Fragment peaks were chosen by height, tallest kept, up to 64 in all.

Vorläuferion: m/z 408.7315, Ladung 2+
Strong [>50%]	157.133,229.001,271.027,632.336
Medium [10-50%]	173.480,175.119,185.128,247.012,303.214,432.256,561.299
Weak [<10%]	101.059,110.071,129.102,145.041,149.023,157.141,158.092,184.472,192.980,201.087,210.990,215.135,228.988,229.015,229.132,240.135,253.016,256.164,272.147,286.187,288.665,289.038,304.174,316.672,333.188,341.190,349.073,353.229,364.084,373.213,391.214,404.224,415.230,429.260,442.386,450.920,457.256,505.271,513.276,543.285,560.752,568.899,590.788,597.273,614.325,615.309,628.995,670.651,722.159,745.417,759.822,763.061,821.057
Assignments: [(175.119, "y1"), (303.214, "y2"), (432.256, "y3"), (561.299, "y4"), (632.336, "y5"), (316.672, "y5++"), (745.417, "y6"), (373.213, "y6++"), (185.128, "b2"), (256.164, "b3"), (158.092, "y1-NH3"), (286.187, "y2-NH3"), (415.230, "y3-NH3"), (543.285, "y4-H2O"), (272.147, "y4-H2O++"), (614.325, "y5-H2O"), (615.309, "y5-NH3"), (157.133, "a2"), (201.087, "internal AE")]
What it could be:
* ALAEEKR (confident)
Modified residues: none | Elemental formula: C34H61N11O12 | Calculated mass: 815.4501 Da | Cleavages seen: 6 of 6 | Species: Alicyclobacillus acidoterrestris

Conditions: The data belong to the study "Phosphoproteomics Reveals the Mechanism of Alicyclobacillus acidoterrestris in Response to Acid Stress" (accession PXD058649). Sampled organism(s): Alicyclobacillus acidoterrestris. Experimental condition: material: cells; medium: AAM medium. Proteins were cut into peptides with trypsin. MS instrument: Q Exactive HF | fragmentation: HCD.